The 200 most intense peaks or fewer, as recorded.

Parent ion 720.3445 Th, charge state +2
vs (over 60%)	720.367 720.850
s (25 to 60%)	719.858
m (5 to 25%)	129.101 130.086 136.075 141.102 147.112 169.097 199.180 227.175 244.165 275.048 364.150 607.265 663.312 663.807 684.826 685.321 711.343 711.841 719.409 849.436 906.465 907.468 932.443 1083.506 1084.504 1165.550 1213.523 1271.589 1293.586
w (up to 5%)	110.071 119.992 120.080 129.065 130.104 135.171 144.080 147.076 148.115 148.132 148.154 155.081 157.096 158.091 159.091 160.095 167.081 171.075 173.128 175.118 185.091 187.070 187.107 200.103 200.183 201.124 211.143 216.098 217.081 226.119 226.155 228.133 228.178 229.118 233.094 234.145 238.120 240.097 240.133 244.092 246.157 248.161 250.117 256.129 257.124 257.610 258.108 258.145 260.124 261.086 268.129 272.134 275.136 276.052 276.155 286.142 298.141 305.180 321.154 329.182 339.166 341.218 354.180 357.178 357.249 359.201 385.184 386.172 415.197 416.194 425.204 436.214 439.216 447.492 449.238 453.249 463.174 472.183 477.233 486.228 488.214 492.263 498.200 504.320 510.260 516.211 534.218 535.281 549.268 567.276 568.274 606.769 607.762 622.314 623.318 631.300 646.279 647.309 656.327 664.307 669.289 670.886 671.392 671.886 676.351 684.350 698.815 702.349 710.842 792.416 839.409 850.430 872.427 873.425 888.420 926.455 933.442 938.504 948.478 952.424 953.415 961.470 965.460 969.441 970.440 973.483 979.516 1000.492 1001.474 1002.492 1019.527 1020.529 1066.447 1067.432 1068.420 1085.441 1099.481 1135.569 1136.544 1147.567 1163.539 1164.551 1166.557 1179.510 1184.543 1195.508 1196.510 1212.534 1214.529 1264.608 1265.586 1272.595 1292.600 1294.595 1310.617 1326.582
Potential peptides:
1. ILNEMRDQ(deam)YEK | very likely
Formula: C61H98N16O22S
Error: -1.2 ppm
Matched intensity: 22%
Backbone bonds with an ion: 9 of 10
Precursor neutral mass: 1438.674 Da
Residues the ladder does not order: R6-D7
Annotated peaks: 129.101 is y(1)-H2O, 130.086 is y(1)-NH3, 130.104 is y(1)-H2O iso1, 136.075 is imm(Y), 147.112 is y(1), 148.115 is y(1) iso1, 199.180 is a(2), 200.183 is a(2) iso1, 227.175 is b(2), 228.178 is b(2) iso1, 258.145 is y(2)-H2O, 276.155 is y(2), 339.166 is int(LNE-H2O), 341.218 is b(3), 357.178 is int(LNE), 439.216 is y(3), 568.274 is y(4), 607.265 is y(9)++, 607.762 is y(9)++ iso1, 663.807 is y(10)++, 664.307 is y(10)++ iso1, 711.343 is prec-H2O++, 711.841 is prec-NH3++, 839.409 is y(6), 872.427 is b(7), 873.425 is b(7) iso1, 952.424 is y(7)-H2O, 953.415 is y(7)-NH3, 970.440 is y(7), 973.483 is a(8), 1001.474 is b(8), 1099.481 is y(8), 1136.544 is a(9), 1164.551 is b(9), 1195.508 is y(9)-H2O, 1196.510 is y(9)-NH3, 1213.523 is y(9), 1214.529 is y(9) iso1, 1265.586 is a(10), 1293.586 is b(10), 1294.595 is b(10) iso1, 1326.582 is y(10)

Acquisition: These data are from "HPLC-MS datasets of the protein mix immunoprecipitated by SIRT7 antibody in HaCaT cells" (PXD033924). The biological material was derived from Homo sapiens. Experimental condition: strain: HaCaT; material: keratinocyte cell lysate; medium: DMEM with 10% fetal bovine serum. Digestion of the proteins employed trypsin. Instrument: Orbitrap Fusion, HCD.